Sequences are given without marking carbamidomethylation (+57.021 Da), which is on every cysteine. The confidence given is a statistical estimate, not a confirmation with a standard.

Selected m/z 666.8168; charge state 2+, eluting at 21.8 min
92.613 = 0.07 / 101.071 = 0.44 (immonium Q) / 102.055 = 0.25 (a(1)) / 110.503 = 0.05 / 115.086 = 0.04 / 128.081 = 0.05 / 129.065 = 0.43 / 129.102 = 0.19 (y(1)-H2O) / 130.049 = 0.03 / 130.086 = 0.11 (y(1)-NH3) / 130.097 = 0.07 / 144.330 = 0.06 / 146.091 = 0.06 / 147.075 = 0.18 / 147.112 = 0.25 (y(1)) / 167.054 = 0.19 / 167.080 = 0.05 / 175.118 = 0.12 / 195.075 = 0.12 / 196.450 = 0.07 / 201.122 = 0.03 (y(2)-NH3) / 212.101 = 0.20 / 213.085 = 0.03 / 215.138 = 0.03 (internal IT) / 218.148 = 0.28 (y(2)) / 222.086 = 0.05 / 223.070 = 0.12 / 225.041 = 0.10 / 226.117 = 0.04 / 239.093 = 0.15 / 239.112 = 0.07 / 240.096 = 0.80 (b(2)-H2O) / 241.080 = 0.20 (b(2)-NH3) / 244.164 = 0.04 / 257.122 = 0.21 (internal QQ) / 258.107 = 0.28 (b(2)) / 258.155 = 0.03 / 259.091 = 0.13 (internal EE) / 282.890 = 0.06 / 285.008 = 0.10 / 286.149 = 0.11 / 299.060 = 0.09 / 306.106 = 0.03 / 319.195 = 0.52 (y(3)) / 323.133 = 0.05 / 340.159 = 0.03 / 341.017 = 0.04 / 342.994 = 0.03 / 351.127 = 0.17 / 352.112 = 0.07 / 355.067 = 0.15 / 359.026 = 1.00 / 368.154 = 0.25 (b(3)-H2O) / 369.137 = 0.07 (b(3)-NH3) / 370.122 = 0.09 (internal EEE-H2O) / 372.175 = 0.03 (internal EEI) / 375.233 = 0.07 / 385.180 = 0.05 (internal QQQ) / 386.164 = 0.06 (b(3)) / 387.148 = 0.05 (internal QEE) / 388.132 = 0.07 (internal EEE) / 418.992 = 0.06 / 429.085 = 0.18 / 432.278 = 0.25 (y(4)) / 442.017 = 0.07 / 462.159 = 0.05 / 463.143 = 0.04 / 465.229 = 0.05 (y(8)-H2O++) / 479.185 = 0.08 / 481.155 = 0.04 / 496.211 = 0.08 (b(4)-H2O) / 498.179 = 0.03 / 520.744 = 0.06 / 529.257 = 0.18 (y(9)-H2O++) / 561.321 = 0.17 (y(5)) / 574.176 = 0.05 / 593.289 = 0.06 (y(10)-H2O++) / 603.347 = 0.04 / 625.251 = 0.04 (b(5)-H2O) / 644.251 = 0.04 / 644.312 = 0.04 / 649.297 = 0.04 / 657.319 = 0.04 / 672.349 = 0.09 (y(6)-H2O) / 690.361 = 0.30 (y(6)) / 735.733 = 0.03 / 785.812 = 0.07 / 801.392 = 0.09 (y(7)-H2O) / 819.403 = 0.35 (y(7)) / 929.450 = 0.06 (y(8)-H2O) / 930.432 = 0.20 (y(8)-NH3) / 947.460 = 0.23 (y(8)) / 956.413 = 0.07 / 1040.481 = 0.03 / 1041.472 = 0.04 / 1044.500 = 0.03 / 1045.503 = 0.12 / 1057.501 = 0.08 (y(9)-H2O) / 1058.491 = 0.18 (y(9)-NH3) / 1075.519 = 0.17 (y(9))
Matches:
* EQQQEEEITAK, probability 0.99
Molecular formula: C54H89N15O24
Calculated mass: 1331.6205 Da
Error: -1.1 ppm
Matched intensity: 55%
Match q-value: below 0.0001
Neutral mass: 1331.619 Da
Order not shown by the fragments: E1-Q2

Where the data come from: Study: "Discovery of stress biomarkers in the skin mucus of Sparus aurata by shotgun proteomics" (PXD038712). This sample is of Sparus aurata origin. Sample conditions: material: skin mucus; treatment: hypoxia. The digest was prepared with trypsin. Instrument: Q Exactive.